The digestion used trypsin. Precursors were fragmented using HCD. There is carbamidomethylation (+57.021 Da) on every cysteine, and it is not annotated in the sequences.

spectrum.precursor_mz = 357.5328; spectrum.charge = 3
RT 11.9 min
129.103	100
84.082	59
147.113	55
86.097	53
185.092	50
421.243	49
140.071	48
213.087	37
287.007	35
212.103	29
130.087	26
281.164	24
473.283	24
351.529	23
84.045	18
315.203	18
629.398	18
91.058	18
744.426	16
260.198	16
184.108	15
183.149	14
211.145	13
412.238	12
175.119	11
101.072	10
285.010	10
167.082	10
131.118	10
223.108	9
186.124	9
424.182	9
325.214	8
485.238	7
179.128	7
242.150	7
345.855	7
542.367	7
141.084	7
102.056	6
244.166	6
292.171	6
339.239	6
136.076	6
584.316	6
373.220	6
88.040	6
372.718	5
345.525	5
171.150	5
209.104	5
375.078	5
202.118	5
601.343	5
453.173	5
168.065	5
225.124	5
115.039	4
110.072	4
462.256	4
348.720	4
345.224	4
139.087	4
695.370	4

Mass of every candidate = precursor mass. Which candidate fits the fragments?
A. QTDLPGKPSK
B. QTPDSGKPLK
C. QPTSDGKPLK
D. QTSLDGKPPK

Candidate B.

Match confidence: almost certain
Explained peaks: 147.113 -> y1 | 260.198 -> y2 | 179.128 -> y3++ | 542.367 -> y5 | 629.398 -> y6 | 315.203 -> y6++ | 744.426 -> y7 | 372.718 -> y7++ | 421.243 -> y8++ | 281.164 -> y8+++ | 129.103 -> y1-H2O | 130.087 -> y1-NH3 | 339.239 -> y3-H2O | 412.238 -> y8-H2O++ | 212.103 -> b2-H2O | 213.087 -> b2-NH3 | 424.182 -> b4-H2O | 101.072 -> a1 | 202.118 -> a2 | 351.529 -> precursor-H2O+++ | 485.238 -> internal PDSGK | 84.045 -> imm. Q-NH3 | 84.082 -> imm. K-NH3 | 86.097 -> imm. L/I | 88.040 -> imm. D